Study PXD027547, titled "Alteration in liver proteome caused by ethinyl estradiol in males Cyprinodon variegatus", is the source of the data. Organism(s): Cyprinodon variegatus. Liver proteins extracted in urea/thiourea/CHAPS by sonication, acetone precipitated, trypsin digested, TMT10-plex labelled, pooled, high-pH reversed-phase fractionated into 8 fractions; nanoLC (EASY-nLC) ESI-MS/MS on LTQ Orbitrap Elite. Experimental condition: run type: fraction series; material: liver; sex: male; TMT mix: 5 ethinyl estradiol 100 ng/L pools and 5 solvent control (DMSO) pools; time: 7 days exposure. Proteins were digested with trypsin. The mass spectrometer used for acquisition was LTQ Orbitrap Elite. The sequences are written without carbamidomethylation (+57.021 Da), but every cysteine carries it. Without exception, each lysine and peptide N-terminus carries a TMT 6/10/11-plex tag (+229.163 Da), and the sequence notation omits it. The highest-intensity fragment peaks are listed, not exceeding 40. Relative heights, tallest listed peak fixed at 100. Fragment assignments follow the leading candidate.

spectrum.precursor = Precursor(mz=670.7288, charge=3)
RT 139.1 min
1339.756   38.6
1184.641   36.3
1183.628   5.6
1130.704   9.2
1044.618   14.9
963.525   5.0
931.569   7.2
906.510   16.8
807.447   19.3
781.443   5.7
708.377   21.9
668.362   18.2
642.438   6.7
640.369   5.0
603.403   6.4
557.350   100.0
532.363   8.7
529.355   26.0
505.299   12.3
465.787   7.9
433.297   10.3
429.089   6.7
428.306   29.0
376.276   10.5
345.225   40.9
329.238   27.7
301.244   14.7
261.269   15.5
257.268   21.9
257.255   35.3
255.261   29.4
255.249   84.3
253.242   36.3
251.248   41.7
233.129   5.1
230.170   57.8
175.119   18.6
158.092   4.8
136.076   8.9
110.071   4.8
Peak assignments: 376.276 y(1) +K, 433.297 y(2) +G, 532.363 y(3) +V, 603.403 y(4) +A, 708.377 b(4), 807.447 b(5) +V, 906.510 b(6) +V, 136.076 Y immonium, 230.170 whole tag
Rank 1: YVSEVVIGAPYAVGK, 90%
Modifications: only the fixed ones
Monoisotopic mass: 2009.1603 Da
Precursor mass error: +2.1 ppm
Cleavages seen: 7 of 14
Order taken from the database: Y1-E4, I7-Y11